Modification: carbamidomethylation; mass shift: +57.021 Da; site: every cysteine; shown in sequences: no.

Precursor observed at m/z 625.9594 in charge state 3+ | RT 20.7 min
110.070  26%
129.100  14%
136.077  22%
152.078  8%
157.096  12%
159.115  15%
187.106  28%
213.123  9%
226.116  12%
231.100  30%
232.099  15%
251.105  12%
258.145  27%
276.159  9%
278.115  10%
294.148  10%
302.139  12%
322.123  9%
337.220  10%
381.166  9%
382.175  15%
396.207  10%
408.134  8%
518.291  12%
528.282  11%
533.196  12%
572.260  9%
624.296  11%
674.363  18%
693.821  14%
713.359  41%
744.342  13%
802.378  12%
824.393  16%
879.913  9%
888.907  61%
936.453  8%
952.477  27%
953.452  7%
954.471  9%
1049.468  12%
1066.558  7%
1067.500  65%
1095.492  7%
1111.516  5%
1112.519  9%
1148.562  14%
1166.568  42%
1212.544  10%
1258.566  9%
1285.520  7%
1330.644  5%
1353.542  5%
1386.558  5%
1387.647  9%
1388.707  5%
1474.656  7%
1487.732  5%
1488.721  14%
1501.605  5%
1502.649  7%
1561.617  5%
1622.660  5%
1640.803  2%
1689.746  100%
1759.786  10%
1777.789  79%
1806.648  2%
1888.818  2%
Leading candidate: VSSDTGYVDYDRLEEK 99%
PTMs: none
Chemical formula: C80H122N20O32
Calculated mass: 1874.8534 Da
Precursor mass error: +1.6 ppm
Backbone bonds with an ion: 9 of 15
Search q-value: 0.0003
Observed mass: 1874.856 Da
Matched peaks: imm. Y = 136.077; a_2 = 159.115; b_2 = 187.106; y_2-H2O = 258.145; y_2 = 276.159; y_4 = 518.291; y_11(2+) = 693.821; y_12(2+) = 744.342; y_15(2+) = 888.907; y_7 = 952.477; y_8 = 1067.500; y_9-H2O = 1148.562; y_9 = 1166.568; y_14 = 1689.746; y_15-NH3 = 1759.786

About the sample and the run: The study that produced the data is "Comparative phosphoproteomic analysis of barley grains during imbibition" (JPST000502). Protease: trypsin. Instrument: TripleTOF 5600.